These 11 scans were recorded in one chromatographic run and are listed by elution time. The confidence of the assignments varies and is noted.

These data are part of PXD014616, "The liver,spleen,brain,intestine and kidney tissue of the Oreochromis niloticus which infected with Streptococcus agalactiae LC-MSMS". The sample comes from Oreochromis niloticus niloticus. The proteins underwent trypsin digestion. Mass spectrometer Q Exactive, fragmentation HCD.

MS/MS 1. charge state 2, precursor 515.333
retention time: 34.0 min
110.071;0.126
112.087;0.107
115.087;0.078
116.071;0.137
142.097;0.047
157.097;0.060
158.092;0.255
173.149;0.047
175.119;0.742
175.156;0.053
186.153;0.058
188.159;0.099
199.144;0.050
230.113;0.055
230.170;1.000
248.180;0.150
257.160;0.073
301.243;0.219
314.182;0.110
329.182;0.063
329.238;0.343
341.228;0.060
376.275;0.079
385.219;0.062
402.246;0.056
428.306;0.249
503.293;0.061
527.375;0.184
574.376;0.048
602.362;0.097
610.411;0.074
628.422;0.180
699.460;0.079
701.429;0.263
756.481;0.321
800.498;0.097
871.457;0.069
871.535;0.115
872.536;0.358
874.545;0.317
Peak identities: 112.09: immonium R-NH3, 157.10: int GV, 158.09: y1-NH3, 175.12: y1, 199.14: int VV, 230.11: int TAG, 230.17: tag ion, 257.16: y2-NH3, 301.24: a1, 314.18: y3-NH3, 329.18: int VTAG, 329.24: b1, 385.22: y4-NH3, 402.25: y4, 428.31: b2, 503.29: y5, 527.38: b3, 602.36: y6, 610.41: b4-H2O, 628.42: b4, 699.46: b5, 701.43: y7, 756.48: b6
Leading candidate: [+229.1629]-VVVTAGVR
Match confidence: 0.99
Chemical formula: C43[13C]4H85N12[15N]O12
From protein: L-lactate dehydrogenase (LDHB, A0A669F9U8)
Protein's organism: Oreochromis niloticus
Specificity: one end was not made by the enzyme

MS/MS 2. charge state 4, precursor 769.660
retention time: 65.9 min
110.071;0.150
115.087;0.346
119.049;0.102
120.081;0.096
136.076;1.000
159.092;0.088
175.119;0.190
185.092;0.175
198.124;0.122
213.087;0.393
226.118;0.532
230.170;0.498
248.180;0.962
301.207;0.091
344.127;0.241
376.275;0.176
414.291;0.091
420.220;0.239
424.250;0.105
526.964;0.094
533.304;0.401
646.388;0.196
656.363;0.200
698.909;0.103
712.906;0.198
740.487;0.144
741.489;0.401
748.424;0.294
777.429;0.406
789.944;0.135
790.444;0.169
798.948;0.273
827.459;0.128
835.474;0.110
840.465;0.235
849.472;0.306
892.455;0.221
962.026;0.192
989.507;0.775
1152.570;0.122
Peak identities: 110.07: immonium H, 136.08: immonium Y, 159.09: immonium W, 175.12: y1, 230.17: tag ion, 344.13: int PDM, 420.22: y4, 424.25: b2, 533.30: y5, 646.39: y6, 777.43: y7, 892.46: y8, 989.51: y9, 1152.57: y10
Leading candidate: [+229.1629]-GHSGWVTQ[+0.9840]IATTPK[+229.1629]YPDMILSASR
Match confidence: 0.50
Could also be: [+229.1629]-GHSGWVTQIATTPK[+229.1629]YPDMILSASR via the M+1 peak (prob. 0.40)
The 1 Da shift has two readings: isotope or deamidation.
From protein: Small ribosomal subunit protein RACK1 (gnb2l1, O42249)
Protein's organism: Oreochromis niloticus

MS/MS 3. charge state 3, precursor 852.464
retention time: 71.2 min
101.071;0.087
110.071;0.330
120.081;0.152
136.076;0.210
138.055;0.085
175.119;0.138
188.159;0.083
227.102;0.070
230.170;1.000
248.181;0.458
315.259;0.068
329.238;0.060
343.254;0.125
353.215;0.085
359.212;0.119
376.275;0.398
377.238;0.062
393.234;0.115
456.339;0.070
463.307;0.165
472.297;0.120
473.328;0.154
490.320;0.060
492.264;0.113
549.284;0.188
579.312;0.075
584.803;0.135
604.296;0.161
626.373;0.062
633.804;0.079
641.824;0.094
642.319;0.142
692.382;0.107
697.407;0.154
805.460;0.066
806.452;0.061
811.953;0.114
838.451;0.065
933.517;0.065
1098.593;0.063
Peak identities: 101.07: immonium Q, 110.07: immonium H, 230.17: tag ion, 315.26: a1, 343.25: b1, 353.22: b5-H2O++, 376.28: y1, 463.31: y2, 492.26: b7++, 549.28: b8++, 584.80: b9++, 633.80: b10-NH3++, 642.32: b10++, 692.38: y4, 805.46: y5, 811.95: b13++, 933.52: y6
Leading candidate: [+229.1629]-IHAATMENAN[+0.9840]ILLQIDNSK[+229.1629]
Match confidence: 0.90
Chemical formula: C105[13C]8H189N27[15N]2O35S
From protein: Si:ch211-156l18.7 (KRT19, A0A669C559)
Protein's organism: Oreochromis niloticus

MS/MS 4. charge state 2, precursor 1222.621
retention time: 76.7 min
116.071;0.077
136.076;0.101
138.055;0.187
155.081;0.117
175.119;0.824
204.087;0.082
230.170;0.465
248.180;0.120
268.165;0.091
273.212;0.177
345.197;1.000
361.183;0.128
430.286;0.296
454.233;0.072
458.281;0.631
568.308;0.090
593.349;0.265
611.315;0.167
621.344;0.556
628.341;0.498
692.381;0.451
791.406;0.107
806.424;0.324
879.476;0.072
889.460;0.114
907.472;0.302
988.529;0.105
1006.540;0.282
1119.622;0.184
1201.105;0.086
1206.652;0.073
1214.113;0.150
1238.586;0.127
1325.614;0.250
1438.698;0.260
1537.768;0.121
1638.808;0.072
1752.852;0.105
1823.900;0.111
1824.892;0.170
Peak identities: 136.08: immonium Y, 155.08: int PG, 175.12: y1, 230.17: tag ion, 268.17: int PGI, 345.20: b1, 361.18: y3, 430.29: a2, 454.23: int PGIAD, 458.28: b2, 593.35: a3, 611.32: y6-NH3, 621.34: b3, 628.34: y6, 692.38: b4, 791.41: y7, 806.42: b5, 879.48: a6, 889.46: b6-H2O, 907.47: b6, 988.53: b7-H2O, 1006.54: b7, 1119.62: b8, 1206.65: b9, 1214.11: prec-NH3++, 1238.59: y12, 1325.61: y13, 1438.70: y14, 1537.77: y15, 1638.81: y16, 1752.85: y17, 1823.90: y18, 1824.89: y18 isotope
Leading candidate: [+229.1629]-DLYANTVLSGGTTMYPGIADR
Match confidence: 0.90
Chemical formula: C104[13C]4H171N26[15N]O35S

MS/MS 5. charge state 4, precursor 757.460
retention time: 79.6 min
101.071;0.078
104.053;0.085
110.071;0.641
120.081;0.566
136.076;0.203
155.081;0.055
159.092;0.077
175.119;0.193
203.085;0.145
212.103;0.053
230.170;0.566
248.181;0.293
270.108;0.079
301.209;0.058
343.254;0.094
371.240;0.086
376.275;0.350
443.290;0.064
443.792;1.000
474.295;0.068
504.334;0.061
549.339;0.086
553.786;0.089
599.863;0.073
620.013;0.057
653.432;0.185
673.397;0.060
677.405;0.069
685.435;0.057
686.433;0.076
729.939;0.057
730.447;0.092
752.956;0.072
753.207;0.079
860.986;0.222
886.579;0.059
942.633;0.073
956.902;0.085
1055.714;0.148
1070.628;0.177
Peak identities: 110.07: immonium H, 120.08: immonium F, 175.12: y1, 212.10: int PN, 230.17: tag ion, 301.21: b1, 371.24: y3, 443.79: b4++, 474.30: y10+++, 549.34: b6++, 599.86: b7++, 620.01: b12+++, 653.43: y9++, 673.40: b8++, 729.94: b9++, 730.45: b9++ isotope, 752.96: prec-NH3++++, 753.21: prec-NH3++++ isotope, 860.99: b11++, 886.58: b4, 942.63: y6, 1055.71: y7, 1070.63: y16++
Leading candidate: [+229.1629]-ALK[+229.1629]DPNTFLFDHLLTLK[+229.1629]PVR via the M+1 peak
Match confidence: 0.99
Chemical formula: C134[13C]12H236N31[15N]3O34
From protein: Eukaryotic translation initiation factor 3 subunit M (EIF3M, I3JDN3)
Protein's organism: Oreochromis niloticus

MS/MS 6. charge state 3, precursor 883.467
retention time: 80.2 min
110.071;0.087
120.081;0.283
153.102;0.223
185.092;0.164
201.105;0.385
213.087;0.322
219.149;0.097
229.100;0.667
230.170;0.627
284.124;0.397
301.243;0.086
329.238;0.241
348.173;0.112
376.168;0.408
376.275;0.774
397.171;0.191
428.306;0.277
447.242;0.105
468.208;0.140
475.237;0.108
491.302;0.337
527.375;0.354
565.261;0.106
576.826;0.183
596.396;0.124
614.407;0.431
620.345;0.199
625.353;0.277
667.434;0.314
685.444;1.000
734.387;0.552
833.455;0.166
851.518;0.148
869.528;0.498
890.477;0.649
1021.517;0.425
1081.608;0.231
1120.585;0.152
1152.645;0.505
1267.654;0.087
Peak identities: 120.08: immonium F, 185.09: int PS, 201.11: int PM-CO, 213.09: int PD, 229.10: int PM, 230.17: tag ion, 284.12: int PDA, 301.24: a1, 329.24: b1, 376.17: int PMF, 376.28: y1, 397.17: int PSPD, 428.31: b2, 468.21: int PSPDA, 475.24: int PMFV, 491.30: y2, 527.38: b3, 565.26: int PSPDAP, 596.40: b4-H2O, 614.41: b4, 620.35: y3, 667.43: b5-H2O, 685.44: b5, 734.39: y4, 833.46: y5, 851.52: b7-H2O, 869.53: b7, 890.48: y6, 1021.52: y7, 1081.61: b9, 1120.59: y8, 1152.65: b10, 1267.65: y9
Leading candidate: [+229.1629]-VVVSAPSPDAPMFVMGVNEDK[+229.1629] via the M+1 peak
Match confidence: 0.99
Chemical formula: C112[13C]8H193N25[15N]2O35S2

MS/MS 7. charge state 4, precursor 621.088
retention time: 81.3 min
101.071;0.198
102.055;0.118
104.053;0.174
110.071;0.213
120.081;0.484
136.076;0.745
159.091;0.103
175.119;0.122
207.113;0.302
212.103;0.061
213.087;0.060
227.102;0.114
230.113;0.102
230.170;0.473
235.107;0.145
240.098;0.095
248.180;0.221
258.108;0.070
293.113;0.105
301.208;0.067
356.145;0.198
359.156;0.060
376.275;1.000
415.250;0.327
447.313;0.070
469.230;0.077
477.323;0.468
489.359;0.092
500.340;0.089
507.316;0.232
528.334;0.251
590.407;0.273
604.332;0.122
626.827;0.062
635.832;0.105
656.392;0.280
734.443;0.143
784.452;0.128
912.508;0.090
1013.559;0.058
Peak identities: 101.07: immonium Q, 102.06: immonium E, 104.05: immonium M, 136.08: immonium Y, 212.10: int QT-H2O, 230.11: int QT, 230.17: tag ion, 240.10: int QE-H2O, 258.11: int QE, 293.11: int EY, 301.21: b1, 359.16: int TQE, 376.28: y1, 415.25: b2, 500.34: a3, 507.32: y2, 528.33: b3, 604.33: y3-NH3, 656.39: b4, 734.44: y4, 784.45: b5, 912.51: b6, 1013.56: b7
Leading candidate: [+229.1629]-ANIQQQTQEYEALLNMK[+229.1629] via the M+1 peak
Match confidence: 0.99
Chemical formula: C102[13C]8H180N26[15N]2O34S
From protein: Keratin 18b (LOC100696071, I3KTF3)
Protein's organism: Oreochromis niloticus

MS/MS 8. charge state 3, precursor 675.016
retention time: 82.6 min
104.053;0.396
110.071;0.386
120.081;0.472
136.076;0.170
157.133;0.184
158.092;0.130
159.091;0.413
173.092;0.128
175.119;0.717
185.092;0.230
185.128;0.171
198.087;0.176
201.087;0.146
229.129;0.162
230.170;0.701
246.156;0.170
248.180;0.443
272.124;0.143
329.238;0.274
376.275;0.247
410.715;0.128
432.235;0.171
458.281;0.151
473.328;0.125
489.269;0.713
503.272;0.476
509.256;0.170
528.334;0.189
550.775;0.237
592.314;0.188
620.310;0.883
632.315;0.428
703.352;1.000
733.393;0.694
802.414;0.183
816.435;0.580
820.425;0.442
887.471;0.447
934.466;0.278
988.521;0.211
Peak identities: 104.05: immonium M, 157.13: int AI-CO, 158.09: y1-NH3, 159.09: immonium W, 173.09: int TA, 175.12: y1, 185.13: int AI, 201.09: int AE, 229.13: y2-NH3, 230.17: tag ion, 246.16: y2, 272.12: int AEA, 329.24: b1, 432.24: y3, 489.27: b2, 503.27: y4, 592.31: a3, 620.31: b3, 632.32: y5, 703.35: y6, 733.39: b4, 802.41: b5-H2O, 816.44: y7, 820.43: b5, 887.47: y8, 934.47: b6, 988.52: y9
Leading candidate: [+229.1629]-VC[+57.0215]MLSNTTAIAEAWAR
Match confidence: 0.99
Chemical formula: C84[13C]4H144N23[15N]O26S2
Specificity: one end was not made by the enzyme

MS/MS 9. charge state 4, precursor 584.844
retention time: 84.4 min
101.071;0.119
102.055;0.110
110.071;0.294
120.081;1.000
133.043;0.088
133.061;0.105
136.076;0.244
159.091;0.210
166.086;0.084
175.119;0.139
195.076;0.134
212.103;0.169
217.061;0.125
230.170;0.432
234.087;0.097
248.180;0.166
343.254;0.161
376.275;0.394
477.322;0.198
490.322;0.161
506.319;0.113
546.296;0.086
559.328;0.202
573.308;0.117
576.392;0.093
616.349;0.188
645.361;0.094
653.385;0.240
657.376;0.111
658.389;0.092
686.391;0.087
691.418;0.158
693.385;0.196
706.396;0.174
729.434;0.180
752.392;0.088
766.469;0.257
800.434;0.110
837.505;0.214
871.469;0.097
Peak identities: 110.07: immonium H, 120.08: immonium F, 136.08: immonium Y, 230.17: tag ion, 343.25: b1, 376.28: y1, 477.32: y2, 490.32: b2, 576.39: y3, 653.39: b3, 691.42: y4, 693.39: y10++, 766.47: b4, 837.51: b5
Leading candidate: [+229.1629]-LFYLALPPTVYHDVTK[+229.1629] via the M+1 peak
Match confidence: 0.99
Chemical formula: C108[13C]8H177N21[15N]2O27
From protein: Glucose-6-phosphate 1-dehydrogenase (G6PD, A0A669CCU8)
Protein's organism: Oreochromis niloticus

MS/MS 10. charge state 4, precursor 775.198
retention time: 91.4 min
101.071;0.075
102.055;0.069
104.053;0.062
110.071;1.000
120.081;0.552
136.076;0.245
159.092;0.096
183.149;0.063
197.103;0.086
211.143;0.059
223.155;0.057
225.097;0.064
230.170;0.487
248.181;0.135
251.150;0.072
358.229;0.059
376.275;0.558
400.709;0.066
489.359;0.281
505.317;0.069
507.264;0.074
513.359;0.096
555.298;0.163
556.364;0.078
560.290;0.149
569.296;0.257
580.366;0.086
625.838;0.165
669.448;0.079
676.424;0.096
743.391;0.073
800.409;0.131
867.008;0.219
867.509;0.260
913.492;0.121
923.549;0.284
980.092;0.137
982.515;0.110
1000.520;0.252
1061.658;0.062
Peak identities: 101.07: immonium Q, 102.06: immonium E, 110.07: immonium H, 197.10: int SH-CO, 223.16: int HL-CO, 225.10: int SH, 230.17: tag ion, 251.15: int HL, 358.23: b1, 376.28: y1, 489.36: y2, 560.29: b8-H2O++, 569.30: b8++, 625.84: b9++, 743.39: b4, 800.41: b5, 867.01: y11++, 867.51: y11++ isotope, 913.49: b6, 923.55: y12++, 980.09: y13++, 982.52: b7-H2O, 1000.52: b7
Leading candidate: [+229.1629]-QQQEGLSHLISVIK[+229.1629]DDLEDIK[+229.1629] via the M+2 peak
Match confidence: 0.99
Chemical formula: C128[13C]12H234N31[15N]3O43
From protein: 54 kDa nucleoporin (NUP54, A0A669D655)
Protein's organism: Oreochromis niloticus

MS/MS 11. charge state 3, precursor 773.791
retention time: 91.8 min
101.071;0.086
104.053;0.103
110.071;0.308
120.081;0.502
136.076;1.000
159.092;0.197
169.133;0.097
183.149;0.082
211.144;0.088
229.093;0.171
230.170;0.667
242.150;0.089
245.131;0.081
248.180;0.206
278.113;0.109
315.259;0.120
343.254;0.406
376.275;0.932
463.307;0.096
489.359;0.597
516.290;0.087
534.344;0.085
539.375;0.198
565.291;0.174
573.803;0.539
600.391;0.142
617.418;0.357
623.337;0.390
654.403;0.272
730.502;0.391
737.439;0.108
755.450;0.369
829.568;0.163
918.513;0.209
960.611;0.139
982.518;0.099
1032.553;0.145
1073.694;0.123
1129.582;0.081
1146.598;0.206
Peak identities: 101.07: immonium Q, 104.05: immonium M, 136.08: immonium Y, 229.09: int NN, 230.17: tag ion, 242.15: int LQ, 245.13: int LM, 278.11: int YN, 315.26: a1, 343.25: b1, 376.28: y1, 489.36: y2, 539.38: b3, 600.39: y3-NH3, 617.42: y3, 654.40: b4, 730.50: y4, 737.44: b5-H2O, 755.45: b5, 829.57: y5, 918.51: b6, 960.61: y6, 1032.55: b7, 1073.69: y7, 1129.58: b8-NH3, 1146.60: b8
Leading candidate: [+229.1629]-IPVDTYNNVLMVLQLK[+229.1629] via the M+1 peak
Match confidence: 0.99
Chemical formula: C101[13C]8H182N22[15N]2O28S
From protein: Vacuolar protein sorting-associated protein 35 (VPS35, A0A669C8Z3)
Protein's organism: Oreochromis niloticus